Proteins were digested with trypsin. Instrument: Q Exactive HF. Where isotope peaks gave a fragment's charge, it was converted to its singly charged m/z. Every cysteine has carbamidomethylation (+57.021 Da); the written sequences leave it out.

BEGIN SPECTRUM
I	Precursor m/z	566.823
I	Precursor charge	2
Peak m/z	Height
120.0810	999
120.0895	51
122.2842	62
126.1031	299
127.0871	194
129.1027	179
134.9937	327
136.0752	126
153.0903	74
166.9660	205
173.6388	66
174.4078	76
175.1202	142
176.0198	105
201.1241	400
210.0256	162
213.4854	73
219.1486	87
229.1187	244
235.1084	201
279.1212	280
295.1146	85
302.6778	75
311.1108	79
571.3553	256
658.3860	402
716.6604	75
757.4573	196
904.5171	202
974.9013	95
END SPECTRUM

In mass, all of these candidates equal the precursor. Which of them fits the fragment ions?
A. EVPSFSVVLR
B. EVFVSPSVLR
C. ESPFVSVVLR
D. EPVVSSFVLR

Candidate B.

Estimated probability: 99%
Peak assignments: 120.0810 imm(F); 175.1202 y1; 201.1241 a2; 229.1187 b2; 571.3553 y5; 658.3860 y6; 757.4573 y7; 904.5171 y8